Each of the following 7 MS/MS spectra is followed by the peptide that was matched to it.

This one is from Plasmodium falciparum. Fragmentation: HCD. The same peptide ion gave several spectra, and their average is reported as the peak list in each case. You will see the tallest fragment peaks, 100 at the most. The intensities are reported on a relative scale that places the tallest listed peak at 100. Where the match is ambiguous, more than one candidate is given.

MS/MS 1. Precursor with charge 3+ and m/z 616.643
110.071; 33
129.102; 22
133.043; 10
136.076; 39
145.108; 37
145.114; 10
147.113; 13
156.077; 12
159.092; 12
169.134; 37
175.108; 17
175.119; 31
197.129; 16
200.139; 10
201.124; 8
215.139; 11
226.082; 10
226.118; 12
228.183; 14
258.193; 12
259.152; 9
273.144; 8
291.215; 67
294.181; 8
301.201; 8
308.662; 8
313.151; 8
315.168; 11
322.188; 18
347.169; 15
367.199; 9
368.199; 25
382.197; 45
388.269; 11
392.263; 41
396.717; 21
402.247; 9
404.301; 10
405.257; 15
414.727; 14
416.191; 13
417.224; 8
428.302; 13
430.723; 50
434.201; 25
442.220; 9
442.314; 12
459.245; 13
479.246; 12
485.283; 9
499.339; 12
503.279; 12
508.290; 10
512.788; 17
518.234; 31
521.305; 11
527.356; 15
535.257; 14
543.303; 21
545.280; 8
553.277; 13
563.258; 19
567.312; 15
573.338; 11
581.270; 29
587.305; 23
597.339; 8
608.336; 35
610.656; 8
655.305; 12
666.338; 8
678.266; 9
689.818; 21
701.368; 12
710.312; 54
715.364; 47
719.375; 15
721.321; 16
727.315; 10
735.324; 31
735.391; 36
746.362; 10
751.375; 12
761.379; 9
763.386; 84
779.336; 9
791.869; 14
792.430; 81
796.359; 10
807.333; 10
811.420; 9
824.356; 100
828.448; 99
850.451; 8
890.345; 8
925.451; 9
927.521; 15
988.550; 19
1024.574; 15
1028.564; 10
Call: [iTRAQ4plex]-SDSFENPVLQQHFR [high]
Molecular formula: C79[13C]3H122N23[15N]O25
What each peak is: 824.356 is b6 | 828.448 is y6 | 710.312 is b5 | 715.364 is y5 | 145.108 is tag ion | 110.071 is H immonium | 175.119 is y1 | 581.270 is b4 | 434.201 is b3 | 587.305 is y4 | 563.258 is b4-H2O | 322.188 is y2 | 512.788 is y8²⁺ | 1024.574 is y8 | 347.169 is b2 | 927.521 is y7 | 414.727 is y6²⁺ | 416.191 is b3-H2O | 553.277 is a4 | 459.245 is y3 | 751.375 is y12²⁺ | 807.333 is b6-NH3 | 796.359 is a6 | 442.220 is y3-NH3 | 811.420 is y6-NH3

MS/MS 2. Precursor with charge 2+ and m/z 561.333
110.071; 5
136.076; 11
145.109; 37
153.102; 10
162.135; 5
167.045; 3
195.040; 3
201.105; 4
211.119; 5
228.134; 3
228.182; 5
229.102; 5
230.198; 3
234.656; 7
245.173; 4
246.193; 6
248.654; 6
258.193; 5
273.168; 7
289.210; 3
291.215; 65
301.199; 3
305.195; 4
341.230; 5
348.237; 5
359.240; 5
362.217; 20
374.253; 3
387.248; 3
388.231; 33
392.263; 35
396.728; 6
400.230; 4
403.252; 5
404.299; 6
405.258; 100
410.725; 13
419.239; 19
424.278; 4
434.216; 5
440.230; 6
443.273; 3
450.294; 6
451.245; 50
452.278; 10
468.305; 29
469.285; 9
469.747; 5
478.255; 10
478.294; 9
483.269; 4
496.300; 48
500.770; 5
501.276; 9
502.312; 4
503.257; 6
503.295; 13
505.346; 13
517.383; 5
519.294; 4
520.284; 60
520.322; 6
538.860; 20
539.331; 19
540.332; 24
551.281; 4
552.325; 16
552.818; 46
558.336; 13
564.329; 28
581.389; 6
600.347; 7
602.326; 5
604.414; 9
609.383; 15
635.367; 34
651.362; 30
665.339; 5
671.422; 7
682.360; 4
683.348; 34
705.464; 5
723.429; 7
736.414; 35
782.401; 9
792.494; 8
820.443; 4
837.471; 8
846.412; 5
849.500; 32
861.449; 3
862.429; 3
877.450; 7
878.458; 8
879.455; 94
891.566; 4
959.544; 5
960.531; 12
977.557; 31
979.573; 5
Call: [iTRAQ4plex]-QLTALC[Carbamidomethyl]K[iTRAQ4plex] [high]
Molecular formula: C43[13C]6H88N12[15N]2O13S
What each peak is: 291.215 is y1 | 451.245 is y2 | 552.818 is precursor-NH3²⁺ | 145.109 is tag ion | 736.414 is y5 | 635.367 is y4 | 849.500 is y6 | 564.329 is y3 | 552.325 is precursor-H2O²⁺ | 558.336 is b4 | 469.285 is b3-H2O | 671.422 is b5 | 273.168 is b1 | 434.216 is y2-NH3 | 245.173 is a1

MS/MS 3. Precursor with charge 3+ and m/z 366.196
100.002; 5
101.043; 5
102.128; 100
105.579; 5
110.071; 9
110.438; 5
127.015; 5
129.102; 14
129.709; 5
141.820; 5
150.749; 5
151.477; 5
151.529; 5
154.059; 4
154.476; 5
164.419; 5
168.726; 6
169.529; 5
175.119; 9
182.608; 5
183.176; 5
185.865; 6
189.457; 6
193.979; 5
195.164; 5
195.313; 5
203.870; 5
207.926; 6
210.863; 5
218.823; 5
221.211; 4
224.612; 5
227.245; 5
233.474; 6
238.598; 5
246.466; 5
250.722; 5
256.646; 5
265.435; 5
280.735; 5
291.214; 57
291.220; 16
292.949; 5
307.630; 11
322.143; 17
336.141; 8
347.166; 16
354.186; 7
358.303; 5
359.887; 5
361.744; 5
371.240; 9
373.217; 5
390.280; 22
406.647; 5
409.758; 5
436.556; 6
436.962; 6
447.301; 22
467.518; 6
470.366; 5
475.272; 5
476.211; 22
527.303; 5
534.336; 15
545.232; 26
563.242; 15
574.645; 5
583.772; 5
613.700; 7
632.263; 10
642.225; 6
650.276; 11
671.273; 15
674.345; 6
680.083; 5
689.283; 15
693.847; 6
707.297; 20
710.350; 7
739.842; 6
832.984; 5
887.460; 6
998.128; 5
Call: [iTRAQ4plex]-SDESSGVK[iTRAQ4plex] [high]
Molecular formula: C39[13C]6H77N11[15N]2O18; Protein: Endoplasmic reticulum-resident calcium binding protein (ERC, Q8IIR7)
What each peak is: 291.214 is y1 | 545.232 is b4-H2O | 390.280 is y2 | 476.211 is b3 | 447.301 is y3 | 707.297 is b6 | 347.166 is b2 | 563.242 is b4 | 689.283 is b6-H2O | 534.336 is y4 | 650.276 is b5 | 632.263 is b5-H2O

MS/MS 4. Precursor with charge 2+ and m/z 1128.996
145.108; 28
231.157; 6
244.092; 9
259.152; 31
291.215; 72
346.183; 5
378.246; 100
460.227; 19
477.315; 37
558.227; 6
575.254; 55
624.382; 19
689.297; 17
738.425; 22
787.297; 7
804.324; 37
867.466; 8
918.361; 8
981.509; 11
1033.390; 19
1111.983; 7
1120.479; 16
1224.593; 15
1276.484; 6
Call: [iTRAQ4plex]-NSNDNDNDNENENFVSK[iTRAQ4plex] [high]
Molecular formula: C84[13C]6H137N27[15N]2O39
What each peak is: 378.246 is y2 | 291.215 is y1 | 575.254 is b4 | 804.324 is b6 | 477.315 is y3 | 259.152 is b1 | 145.108 is tag ion | 738.425 is y5 | 460.227 is b3 | 624.382 is y4 | 1033.390 is b8 | 689.297 is b5 | 1120.479 is precursor-NH3²⁺ | 1224.593 is y9 | 981.509 is y7 | 244.092 is internal NE | 867.466 is y6 | 918.361 is b7 | 787.297 is b6-NH3 | 558.227 is b4-NH3 | 1276.484 is b10 | 231.157 is a1 | 346.183 is b2

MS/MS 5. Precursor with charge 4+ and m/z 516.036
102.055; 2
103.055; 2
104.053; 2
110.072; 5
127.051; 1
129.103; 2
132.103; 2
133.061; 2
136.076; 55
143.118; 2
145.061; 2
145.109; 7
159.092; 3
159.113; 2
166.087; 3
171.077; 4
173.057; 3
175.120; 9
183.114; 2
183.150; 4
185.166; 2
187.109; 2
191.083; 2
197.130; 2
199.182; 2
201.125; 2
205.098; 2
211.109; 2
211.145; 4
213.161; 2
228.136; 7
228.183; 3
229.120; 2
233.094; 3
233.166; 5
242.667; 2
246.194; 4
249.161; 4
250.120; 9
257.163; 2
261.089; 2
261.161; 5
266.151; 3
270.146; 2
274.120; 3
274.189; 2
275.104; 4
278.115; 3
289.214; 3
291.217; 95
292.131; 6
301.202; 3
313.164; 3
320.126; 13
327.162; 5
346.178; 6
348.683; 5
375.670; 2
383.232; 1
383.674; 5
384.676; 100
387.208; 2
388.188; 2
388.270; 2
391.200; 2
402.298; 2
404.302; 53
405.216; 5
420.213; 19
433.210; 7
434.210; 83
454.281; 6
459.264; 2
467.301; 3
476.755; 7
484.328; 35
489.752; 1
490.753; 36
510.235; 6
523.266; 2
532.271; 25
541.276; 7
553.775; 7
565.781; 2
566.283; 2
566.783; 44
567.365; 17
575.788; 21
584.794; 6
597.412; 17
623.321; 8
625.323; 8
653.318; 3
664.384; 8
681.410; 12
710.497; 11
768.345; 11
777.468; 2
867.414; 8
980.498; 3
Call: [iTRAQ4plex]-QNEHDVLTSVLNYLK[iTRAQ4plex] [high]
Molecular formula: C86[13C]6H149N23[15N]2O28
What each peak is: 384.676 is b5²⁺ | 291.217 is y1 | 434.210 is b6²⁺ | 136.076 is Y immonium | 404.302 is y2 | 490.753 is b7²⁺ | 532.271 is b8-H2O²⁺ | 575.788 is b9-H2O²⁺ | 567.365 is y3 | 681.410 is y4 | 768.345 is b5 | 250.120 is internal NY-CO | 867.414 is b6 | 625.323 is b10-H2O²⁺ | 664.384 is y4-NH3 | 145.109 is tag ion | 541.276 is b8²⁺ | 228.136 is internal LN | 584.794 is b9²⁺ | 327.162 is b4²⁺ | 110.072 is H immonium | 980.498 is b7 | 653.318 is b4 | 278.115 is internal NY | 274.189 is y1-NH3 | 777.468 is y5-NH3 | 185.166 is internal VL-CO | 187.109 is internal SV | 213.161 is internal VL | 391.200 is internal LNY | 159.113 is internal SV-CO | 102.055 is E immonium | 375.670 is b5-H2O²⁺

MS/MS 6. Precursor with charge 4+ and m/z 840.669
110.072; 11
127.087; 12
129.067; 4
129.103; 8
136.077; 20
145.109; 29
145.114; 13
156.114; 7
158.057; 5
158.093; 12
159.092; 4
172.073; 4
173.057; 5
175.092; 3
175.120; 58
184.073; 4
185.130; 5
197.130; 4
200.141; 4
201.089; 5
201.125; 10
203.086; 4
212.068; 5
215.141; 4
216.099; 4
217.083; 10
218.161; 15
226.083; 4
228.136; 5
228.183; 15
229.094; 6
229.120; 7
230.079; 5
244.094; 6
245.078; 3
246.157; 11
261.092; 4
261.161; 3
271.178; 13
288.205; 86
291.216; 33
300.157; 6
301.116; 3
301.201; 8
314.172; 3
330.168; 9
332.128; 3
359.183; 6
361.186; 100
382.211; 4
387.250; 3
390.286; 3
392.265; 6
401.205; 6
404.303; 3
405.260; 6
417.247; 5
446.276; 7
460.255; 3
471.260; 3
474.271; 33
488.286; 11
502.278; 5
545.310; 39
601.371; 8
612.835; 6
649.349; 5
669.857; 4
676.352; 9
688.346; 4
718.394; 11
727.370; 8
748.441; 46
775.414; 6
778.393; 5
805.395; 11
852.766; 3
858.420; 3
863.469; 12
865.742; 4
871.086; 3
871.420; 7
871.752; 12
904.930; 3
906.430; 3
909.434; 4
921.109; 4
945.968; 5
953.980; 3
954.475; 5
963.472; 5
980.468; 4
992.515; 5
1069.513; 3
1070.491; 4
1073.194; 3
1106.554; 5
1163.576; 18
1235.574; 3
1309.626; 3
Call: [iTRAQ4plex]-TDIAMEFK[iTRAQ4plex]NDENNNK[iTRAQ4plex]GNEDFLAEIR [high]
Molecular formula: C135[13C]9H227N38[15N]3O49S
What each peak is: 361.186 is b2 | 288.205 is y2 | 175.120 is y1 | 748.441 is y6 | 545.310 is b4 | 474.271 is b3 | 145.109 is tag ion | 1163.576 is y10 | 218.161 is a1 | 271.178 is y2-NH3 | 863.469 is y7 | 871.752 is b19³⁺ M+1 | 158.093 is y1-NH3 | 805.395 is b6 | 246.157 is b1 | 718.394 is y11²⁺ | 488.286 is y4 | 217.083 is internal DE-CO | 201.125 is internal DI-CO | 676.352 is b5 | 727.370 is b10²⁺ | 601.371 is y5 | 446.276 is a3 | 229.120 is internal DI | 871.420 is b19³⁺ | 229.094 is internal NN | 300.157 is internal DIA | 775.414 is y12²⁺ | 244.094 is internal EN | 612.835 is b8²⁺ | 992.515 is y8 | 649.349 is internal FK[iTRAQ4plex]ND | 417.247 is y3 | 230.079 is internal ND | 201.089 is internal AE | 185.130 is internal IA | 502.278 is internal K[iTRAQ4plex]ND | 1106.554 is y9 | 954.475 is y15²⁺ M+1 | 172.073 is internal GN | 226.083 is internal EN-H2O | 261.092 is internal ME | 203.086 is internal AM | 669.857 is b9²⁺ | 216.099 is internal EN-CO | 245.078 is internal DE | 387.250 is internal K[iTRAQ4plex]N | 471.260 is y4-NH3 | 261.161 is internal FL | 314.172 is internal LAE | 953.980 is y15²⁺ | 301.116 is internal GNE | 332.128 is internal AME | 175.092 is internal AM-CO

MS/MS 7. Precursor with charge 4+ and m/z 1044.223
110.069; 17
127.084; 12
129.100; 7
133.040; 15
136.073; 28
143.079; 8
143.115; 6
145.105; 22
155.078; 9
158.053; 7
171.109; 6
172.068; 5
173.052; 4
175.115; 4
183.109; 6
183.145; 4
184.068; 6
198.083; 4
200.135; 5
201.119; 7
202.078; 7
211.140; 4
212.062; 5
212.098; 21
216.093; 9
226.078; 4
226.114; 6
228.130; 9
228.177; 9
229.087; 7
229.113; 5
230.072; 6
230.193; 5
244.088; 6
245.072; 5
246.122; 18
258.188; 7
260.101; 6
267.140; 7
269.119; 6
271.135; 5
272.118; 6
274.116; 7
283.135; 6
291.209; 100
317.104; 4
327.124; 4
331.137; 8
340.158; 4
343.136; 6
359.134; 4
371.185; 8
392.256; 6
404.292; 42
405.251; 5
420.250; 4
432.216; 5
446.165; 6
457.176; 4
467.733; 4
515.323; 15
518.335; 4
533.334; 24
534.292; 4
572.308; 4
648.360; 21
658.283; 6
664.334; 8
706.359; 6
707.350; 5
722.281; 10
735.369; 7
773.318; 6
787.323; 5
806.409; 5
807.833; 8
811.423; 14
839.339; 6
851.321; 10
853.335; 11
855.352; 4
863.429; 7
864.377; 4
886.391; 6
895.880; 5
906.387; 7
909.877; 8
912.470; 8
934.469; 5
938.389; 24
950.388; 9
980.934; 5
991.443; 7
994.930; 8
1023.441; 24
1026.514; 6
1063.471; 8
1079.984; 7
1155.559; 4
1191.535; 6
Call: [iTRAQ4plex]-SNM[Oxidation]NDEVLQHGC[Carbamidomethyl]C[Carbamidomethyl]LGLGLVC[Carbamidomethyl]LGDSNDENTYDELK[iTRAQ4plex] [high]
Molecular formula: C165[13C]6H273N47[15N]2O64S4
What each peak is: 291.209 is y1 | 404.292 is y2 | 136.073 is Y immonium | 938.389 is b15²⁺ | 1023.441 is b17²⁺ | 533.334 is y3 | 145.105 is tag ion | 648.360 is y4 | 246.122 is internal C[Carbamidomethyl]L-CO | 110.069 is H immonium | 515.323 is y3-H2O | 133.040 is C(cam) immonium | 811.423 is y5 | 853.335 is b13²⁺ | 722.281 is b5 | 851.321 is b6 | 950.388 is b7 | 228.130 is internal GLG | 216.093 is internal NT | 1063.471 is b8 | 912.470 is y6 | 994.930 is b16²⁺ | 331.137 is internal C[Carbamidomethyl]LG | 909.877 is b14²⁺ | 274.116 is internal C[Carbamidomethyl]L | 202.078 is internal SN | 201.119 is internal EV-CO | 1079.984 is b18²⁺ | 184.068 is internal SN-H2O | 260.101 is internal VC[Carbamidomethyl] | 1026.514 is y7 | 1191.535 is b9 | 171.109 is internal LG | 143.115 is internal LG-CO | 230.072 is internal ND | 886.391 is b7-CH4SO | 773.318 is b12²⁺ | 658.283 is b5-CH4SO | 244.088 is internal EN | 446.165 is internal C[Carbamidomethyl]LGD | 787.323 is b6-CH4SO | 245.072 is internal DE | 229.113 is internal EV | 1155.559 is y8 | 317.104 is internal DSN | 173.052 is internal GD | 198.083 is internal NT-H2O | 226.078 is internal EN-H2O